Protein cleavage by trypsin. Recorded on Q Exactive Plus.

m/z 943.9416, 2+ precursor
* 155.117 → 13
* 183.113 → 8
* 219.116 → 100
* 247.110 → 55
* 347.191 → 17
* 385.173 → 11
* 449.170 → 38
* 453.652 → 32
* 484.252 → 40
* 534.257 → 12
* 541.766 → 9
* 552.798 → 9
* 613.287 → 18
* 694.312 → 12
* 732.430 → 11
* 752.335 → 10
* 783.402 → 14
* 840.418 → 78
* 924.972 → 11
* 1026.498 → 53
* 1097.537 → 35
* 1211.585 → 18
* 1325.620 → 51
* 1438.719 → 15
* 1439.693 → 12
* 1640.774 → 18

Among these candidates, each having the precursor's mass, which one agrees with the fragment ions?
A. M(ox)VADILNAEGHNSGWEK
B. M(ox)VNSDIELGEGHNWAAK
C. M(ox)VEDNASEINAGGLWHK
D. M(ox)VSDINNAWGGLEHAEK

It is D, M(ox)VSDINNAWGGLEHAEK. b and y ions with a match: 2 for A, 6 for B, 2 for C and 13 for D.

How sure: almost certain, 99%
Peak identities: 219.116 (a2), 840.418 (y8), 247.110 (b2), 1026.498 (y9), 1325.620 (y12), 484.252 (y4), 449.170 (b4), 1097.537 (y10), 1211.585 (y11), 613.287 (y5), 1640.774 (y15), 347.191 (y3), 1438.719 (y13), 783.402 (y7), 385.173 (b4-CH4SO), 183.113 (b2-CH4SO)